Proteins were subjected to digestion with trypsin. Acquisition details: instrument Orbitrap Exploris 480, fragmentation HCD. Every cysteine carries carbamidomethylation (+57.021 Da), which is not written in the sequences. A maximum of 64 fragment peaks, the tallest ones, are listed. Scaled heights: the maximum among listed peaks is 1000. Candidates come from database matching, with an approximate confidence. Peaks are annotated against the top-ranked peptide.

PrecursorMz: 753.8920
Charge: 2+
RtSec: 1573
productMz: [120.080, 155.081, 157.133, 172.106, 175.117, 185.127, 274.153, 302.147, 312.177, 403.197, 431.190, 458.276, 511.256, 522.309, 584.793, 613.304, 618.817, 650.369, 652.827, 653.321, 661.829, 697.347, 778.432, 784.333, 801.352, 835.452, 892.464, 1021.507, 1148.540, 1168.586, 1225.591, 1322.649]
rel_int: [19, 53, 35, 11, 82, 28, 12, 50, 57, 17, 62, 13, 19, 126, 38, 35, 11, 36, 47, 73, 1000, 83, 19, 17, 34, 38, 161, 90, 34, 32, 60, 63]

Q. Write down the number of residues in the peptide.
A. The peptide has 14 residues.

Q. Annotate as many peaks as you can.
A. 120.08 immonium F, 155.08 int PG, 157.13 a2, 175.12 y1, 185.13 b2, 302.15 int PGF, 312.18 y2, 431.19 int PGFE, 511.26 y9(2+), 522.31 y4, 584.79 y10(2+), 613.30 y11(2+), 650.37 y5, 652.83 y12-H2O(2+), 653.32 y12-NH3(2+), 661.83 y12(2+), 697.35 y13(2+), 778.43 y6, 835.45 y7, 892.46 y8, 1021.51 y9, 1168.59 y10, 1225.59 y11, 1322.65 y12

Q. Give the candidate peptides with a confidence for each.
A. IAPGFEGGQQPLHR
Confidence: 99%